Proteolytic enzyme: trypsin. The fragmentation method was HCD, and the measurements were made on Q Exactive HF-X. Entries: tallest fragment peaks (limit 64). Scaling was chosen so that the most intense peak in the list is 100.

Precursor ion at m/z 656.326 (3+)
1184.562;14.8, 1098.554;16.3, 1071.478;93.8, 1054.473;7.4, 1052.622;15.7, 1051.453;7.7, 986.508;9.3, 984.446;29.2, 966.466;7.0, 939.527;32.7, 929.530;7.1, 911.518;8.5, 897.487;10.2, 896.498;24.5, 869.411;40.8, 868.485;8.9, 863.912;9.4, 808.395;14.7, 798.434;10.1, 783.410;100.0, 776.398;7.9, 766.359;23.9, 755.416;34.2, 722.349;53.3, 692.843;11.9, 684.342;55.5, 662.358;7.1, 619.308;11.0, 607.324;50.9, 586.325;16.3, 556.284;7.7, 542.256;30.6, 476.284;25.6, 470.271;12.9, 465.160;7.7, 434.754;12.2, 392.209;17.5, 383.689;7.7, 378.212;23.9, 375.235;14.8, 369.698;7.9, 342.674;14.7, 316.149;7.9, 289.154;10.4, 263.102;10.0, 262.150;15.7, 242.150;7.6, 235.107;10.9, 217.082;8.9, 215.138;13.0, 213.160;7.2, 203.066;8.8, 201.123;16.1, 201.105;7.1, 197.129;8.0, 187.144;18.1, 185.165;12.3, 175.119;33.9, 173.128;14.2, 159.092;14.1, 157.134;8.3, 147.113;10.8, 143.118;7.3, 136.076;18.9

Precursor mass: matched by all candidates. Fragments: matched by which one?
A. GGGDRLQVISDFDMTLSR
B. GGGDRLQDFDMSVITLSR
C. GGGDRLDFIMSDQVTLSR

Answer A: GGGDRLQVISDFDMTLSR. Matched b and y ions: 17 for A, 7 for B and 5 for C.

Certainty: very strong
Ion assignments:
- y1, 175.119
- y2, 262.150
- y3, 375.235
- y4, 476.284
- y5, 607.324
- y6, 722.349
- y7, 869.411
- y8, 984.446
- y9, 1071.478
- y10, 1184.562
- b6, 556.284
- b7, 684.342
- b7^2+, 342.674
- b8, 783.410
- b8^2+, 392.209
- b9, 896.498
- b11, 1098.554
- a8, 755.416
- int IS-CO, 173.128
- int VI-CO, 185.165
- int TL-CO, 187.144
- int TL-H2O, 197.129
- int IS, 201.123
- int SD, 203.066
- int VI, 213.160
- int TL, 215.138
- int DF-CO, 235.107
- int LQ, 242.150
- int DF, 263.102
- int ISD, 316.149
- int SDFD, 465.160